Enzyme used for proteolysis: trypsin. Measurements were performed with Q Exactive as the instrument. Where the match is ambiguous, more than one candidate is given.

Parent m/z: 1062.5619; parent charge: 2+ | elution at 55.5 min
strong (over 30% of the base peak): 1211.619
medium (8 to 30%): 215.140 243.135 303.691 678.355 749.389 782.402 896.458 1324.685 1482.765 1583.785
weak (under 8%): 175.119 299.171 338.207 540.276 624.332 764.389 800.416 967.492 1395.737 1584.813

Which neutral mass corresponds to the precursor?
M = (m/z − 1.00728) × 2 = 2123.109 Da.

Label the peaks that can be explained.
175.119 = y1+, 678.355 = y6+, 749.389 = y7+, 896.458 = y8+, 967.492 = y9+, 1211.619 = y11+, 1324.685 = y12+, 1395.737 = y13+, 1482.765 = y14+, 243.135 = b2+, 800.416 = b8+, 338.207 = b3-H2O+, 624.332 = b6-H2O+, 782.402 = b8-H2O+, 215.140 = a2+, 299.171 = LGQ internal

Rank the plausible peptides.
EILGQTSALPFAFAPTGFTR [99%]

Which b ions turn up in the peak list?
b2 and b8.

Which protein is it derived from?
L-lactate dehydrogenase (RAM_10735, A0A9R0NU08), residues 93 to 112.